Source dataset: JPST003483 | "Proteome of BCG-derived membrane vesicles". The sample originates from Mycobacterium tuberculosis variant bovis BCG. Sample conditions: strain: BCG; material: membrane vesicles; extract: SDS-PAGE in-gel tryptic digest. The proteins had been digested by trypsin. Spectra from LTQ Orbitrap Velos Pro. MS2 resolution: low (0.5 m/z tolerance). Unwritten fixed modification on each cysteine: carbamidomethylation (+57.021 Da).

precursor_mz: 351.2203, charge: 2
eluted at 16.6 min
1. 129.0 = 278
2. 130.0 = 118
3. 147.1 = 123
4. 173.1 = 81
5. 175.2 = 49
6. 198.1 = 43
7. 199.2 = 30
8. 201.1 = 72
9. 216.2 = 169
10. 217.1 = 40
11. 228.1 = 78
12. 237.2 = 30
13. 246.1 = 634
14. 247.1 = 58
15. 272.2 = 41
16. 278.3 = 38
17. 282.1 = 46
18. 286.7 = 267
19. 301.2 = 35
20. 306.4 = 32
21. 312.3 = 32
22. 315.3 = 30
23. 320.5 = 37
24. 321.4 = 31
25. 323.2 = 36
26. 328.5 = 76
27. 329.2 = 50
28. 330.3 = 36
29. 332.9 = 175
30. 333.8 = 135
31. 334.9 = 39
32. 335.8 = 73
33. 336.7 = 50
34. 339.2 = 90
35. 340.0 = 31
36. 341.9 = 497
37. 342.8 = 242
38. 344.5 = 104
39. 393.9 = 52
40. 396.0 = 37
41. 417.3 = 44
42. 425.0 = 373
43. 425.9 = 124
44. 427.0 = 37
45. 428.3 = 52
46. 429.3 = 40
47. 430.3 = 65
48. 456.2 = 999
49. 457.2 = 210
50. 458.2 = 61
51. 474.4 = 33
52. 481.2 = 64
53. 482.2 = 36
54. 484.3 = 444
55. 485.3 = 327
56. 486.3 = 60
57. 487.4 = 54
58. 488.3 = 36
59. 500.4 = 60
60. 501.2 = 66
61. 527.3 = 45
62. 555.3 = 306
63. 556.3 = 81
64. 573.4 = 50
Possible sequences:
- SIAALAR (low)
- SLAAIAR (low)
Measured neutral mass: 700.426 Da
Marked peaks for the first candidate:
- 175.2: y1
- 246.1: y2
- 430.3: y4
- 501.2: y5
- 201.1: b2
- 272.2: b3
- 456.2: b5
- 527.3: b6
- 173.1: a2
- 341.9: prec-H2O++
- 457.2: b5 iso1